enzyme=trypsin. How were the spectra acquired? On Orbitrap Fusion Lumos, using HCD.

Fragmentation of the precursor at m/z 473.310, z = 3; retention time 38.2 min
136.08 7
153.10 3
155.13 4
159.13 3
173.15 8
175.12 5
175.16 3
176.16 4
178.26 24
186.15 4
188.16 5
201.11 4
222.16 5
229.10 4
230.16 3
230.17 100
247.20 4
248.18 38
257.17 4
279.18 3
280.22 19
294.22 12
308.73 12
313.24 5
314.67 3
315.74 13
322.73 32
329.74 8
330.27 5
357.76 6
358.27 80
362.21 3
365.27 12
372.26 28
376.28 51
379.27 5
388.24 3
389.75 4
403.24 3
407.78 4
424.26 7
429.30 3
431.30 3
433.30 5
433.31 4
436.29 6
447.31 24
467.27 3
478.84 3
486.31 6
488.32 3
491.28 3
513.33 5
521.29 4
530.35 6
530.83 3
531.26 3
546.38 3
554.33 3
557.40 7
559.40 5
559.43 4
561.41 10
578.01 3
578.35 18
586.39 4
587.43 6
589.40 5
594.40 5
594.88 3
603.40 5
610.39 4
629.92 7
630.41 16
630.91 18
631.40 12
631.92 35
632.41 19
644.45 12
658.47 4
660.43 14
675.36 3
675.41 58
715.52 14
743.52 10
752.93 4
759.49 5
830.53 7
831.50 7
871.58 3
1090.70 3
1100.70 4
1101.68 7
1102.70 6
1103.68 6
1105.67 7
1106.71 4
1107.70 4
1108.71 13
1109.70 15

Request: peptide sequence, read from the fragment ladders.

Precursor record: m/z 473.310 | charge 3+ | neutral mass 1416.908 Da.

y ions, from the C-terminus, starting at water plus a proton (19.018):
y1 376.28: +357.26 = K(+229.16)
y2 447.31: +71.03 = A
y3 578.35: +131.04 = M
y4 675.41: +97.06 = P
y(n) 831.50: +156.09 = a gap consistent with R, or G + V
Last y ion to MH+: 586.42 = K(+229.16) with the terminal +229.16

b ions in order from the N-terminus, measured from a proton (1.007):
b1 587.43: +586.42 = K(+229.16) with the terminal +229.16
b2 644.45: +57.02 = G
b3 743.52: +99.07 = V

The matched peptide reads [+229.1629]-K[+229.1629]GVPMAK[+229.1629] and has a calculated mass of 1416.910 Da.

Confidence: 99%
Peak identities:
376.28,y(1)
447.31,y(2)
578.35,y(3)
675.41,y(4)
831.50,y(6)
587.43,b(1)
294.22,b(1)²⁺
644.45,b(2)
322.73,b(2)²⁺
743.52,b(3)
372.26,b(3)²⁺
486.31,b(5)²⁺
358.27,y(1)-H2O
429.30,y(2)-H2O
559.43,a(1)
715.52,a(3)
230.17,intact tag
Likely also present: [+229.1629]-K[+229.1629]AVGGLGK[+229.1629] (3+, m/z 472.99): y(2) 433.30, y(3) 546.38, y(4) 603.40, b(2) 658.47, y(5) 660.43, y(6) 759.49, y(7) 830.53, b(5) 871.58